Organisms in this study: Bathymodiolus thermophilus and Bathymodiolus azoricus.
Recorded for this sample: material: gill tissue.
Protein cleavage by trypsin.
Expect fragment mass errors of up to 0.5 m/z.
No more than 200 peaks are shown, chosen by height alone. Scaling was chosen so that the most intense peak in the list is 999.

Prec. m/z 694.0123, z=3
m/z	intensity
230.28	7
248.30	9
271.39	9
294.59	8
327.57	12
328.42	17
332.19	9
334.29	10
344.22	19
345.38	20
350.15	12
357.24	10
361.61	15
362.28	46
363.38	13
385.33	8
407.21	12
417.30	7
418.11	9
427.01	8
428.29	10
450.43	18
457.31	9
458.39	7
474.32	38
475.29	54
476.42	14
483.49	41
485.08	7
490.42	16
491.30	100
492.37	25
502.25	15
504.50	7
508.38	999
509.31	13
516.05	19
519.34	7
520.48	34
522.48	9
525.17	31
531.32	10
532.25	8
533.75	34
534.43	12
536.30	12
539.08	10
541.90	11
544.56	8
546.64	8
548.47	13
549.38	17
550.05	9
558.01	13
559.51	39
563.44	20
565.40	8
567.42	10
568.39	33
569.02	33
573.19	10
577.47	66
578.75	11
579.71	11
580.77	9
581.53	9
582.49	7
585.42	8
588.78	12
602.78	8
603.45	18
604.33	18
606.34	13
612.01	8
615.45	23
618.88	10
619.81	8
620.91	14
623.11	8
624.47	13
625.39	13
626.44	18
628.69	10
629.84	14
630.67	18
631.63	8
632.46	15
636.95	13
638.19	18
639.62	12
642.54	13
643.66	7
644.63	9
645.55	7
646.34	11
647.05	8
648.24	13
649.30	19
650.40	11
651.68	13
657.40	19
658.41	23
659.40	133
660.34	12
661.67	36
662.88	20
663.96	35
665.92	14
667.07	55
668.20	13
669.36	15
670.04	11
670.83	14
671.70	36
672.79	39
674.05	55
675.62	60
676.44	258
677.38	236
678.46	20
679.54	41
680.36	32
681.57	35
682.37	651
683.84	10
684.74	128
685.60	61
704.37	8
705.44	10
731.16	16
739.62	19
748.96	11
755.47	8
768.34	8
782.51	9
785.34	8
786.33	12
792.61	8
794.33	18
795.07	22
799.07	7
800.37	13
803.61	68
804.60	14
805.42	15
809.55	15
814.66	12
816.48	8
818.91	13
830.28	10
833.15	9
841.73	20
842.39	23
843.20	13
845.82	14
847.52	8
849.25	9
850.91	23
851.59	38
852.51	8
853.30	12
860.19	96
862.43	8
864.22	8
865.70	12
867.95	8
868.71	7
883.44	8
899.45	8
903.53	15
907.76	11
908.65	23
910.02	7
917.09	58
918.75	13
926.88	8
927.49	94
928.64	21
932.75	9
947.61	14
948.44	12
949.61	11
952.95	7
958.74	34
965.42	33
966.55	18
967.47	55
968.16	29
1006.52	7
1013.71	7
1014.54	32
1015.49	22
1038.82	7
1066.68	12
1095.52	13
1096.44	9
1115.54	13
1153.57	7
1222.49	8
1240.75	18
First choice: KLDNLDDISTNM[Oxidation]TQINTK
Confidence in the match: firm, 99%
Calculated mass: 2079.0154 Da; Intensity explained: 23%; Bond coverage: 7 of 17; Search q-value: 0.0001; Precursor neutral mass: 2079.015 Da; Residues the ladder does not order: K1-I8, M12-Q14, T17-K18
Peak assignments: y3 = 362.28 | y3 isotope = 363.38 | y4 = 475.29 | y4 isotope = 476.42 | y9^2+ = 533.75 | y10^2+ = 577.47 | b11^2+ = 615.45 | b6-NH3 or y12-H2O^2+ = 682.37 | b14^2+ = 803.61 | b15^2+ = 860.19 | b16^2+ = 917.09 | b8 = 927.49 | b8 isotope = 928.64 | y8 = 965.42 | y8 isotope = 966.55 | b9 = 1014.54 | b9 isotope = 1015.49